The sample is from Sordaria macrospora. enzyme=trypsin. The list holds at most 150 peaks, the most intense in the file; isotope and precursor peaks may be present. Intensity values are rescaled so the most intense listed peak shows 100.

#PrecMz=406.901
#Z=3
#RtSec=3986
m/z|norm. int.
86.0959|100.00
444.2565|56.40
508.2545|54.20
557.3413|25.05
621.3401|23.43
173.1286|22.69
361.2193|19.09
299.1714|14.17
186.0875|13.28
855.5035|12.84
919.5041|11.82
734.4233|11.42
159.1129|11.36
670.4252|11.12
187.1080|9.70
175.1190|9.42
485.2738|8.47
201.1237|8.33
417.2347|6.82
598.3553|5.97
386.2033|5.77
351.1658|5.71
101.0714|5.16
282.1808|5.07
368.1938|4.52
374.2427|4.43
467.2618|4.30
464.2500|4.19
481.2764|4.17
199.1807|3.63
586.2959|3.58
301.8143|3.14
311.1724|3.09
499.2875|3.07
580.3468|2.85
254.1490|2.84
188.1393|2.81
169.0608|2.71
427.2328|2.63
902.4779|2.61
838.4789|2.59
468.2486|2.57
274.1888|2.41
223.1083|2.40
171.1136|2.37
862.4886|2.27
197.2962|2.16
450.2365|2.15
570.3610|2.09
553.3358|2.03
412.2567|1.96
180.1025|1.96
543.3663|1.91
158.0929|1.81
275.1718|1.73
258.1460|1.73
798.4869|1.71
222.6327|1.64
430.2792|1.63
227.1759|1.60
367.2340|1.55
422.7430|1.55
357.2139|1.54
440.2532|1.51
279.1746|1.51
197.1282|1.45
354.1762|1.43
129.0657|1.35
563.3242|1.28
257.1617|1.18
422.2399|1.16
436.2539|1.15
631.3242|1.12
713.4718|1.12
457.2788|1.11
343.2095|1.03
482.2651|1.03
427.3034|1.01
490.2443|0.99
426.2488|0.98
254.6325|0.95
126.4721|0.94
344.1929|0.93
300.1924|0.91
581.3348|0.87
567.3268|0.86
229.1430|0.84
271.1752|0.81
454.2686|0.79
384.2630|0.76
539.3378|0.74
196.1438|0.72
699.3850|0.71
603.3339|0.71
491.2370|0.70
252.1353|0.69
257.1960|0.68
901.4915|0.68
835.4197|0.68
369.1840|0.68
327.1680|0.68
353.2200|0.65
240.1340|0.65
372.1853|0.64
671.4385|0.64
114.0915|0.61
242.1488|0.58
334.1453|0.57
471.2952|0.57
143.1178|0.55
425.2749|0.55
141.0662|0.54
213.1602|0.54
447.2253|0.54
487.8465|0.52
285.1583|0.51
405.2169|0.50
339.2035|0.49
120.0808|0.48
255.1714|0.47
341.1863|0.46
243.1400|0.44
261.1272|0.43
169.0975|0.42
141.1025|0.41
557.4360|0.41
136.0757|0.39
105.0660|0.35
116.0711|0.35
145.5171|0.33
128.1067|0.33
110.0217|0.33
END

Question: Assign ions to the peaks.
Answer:
175.1190 y1 +R
274.1888 y2 +V
361.2193 y3 +S
508.2545 y4 +M(ox)
254.6325 y4++
621.3401 y5 +I
311.1724 y5++
734.4233 y6 +I
862.4886 y7 +Q
919.5041 y8 +G
187.1080 b2 +VS
300.1924 b3 +I
357.2139 b4 +G
485.2738 b5 +Q
598.3553 b6 +I
158.0929 y1-NH3
257.1617 y2-NH3
343.2095 y3-H2O
344.1929 y3-NH3
444.2565 y4-CH4SO
490.2443 y4-H2O
222.6327 y4-CH4SO++
557.3413 y5-CH4SO
603.3339 y5-H2O
279.1746 y5-CH4SO++
670.4252 y6-CH4SO
798.4869 y7-CH4SO
422.7430 y7-H2O++
855.5035 y8-CH4SO
901.4915 y8-H2O
902.4779 y8-NH3
169.0975 b2-H2O
282.1808 b3-H2O
339.2035 b4-H2O
467.2618 b5-H2O
468.2486 b5-NH3
580.3468 b6-H2O
581.3348 b6-NH3
159.1129 a2
457.2788 a5
570.3610 a6
143.1178 internal IG-CO
171.1136 internal IG
173.1286 internal SI-CO
186.0875 internal GQ
199.1807 internal II-CO
201.1237 internal SI
227.1759 internal II
240.1340 internal SIG-H2O
242.1488 internal QI
258.1460 internal SIG
261.1272 internal IM(ox)
299.1714 internal IGQ
334.1453 internal M(ox)SV
386.2033 internal SIGQ
412.2567 internal IGQI
447.2253 internal IM(ox)SV
86.0959 imm. L/I
101.0714 imm. Q

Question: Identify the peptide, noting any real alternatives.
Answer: VSIGQIIM(ox)SVR
ID confidence: 0.99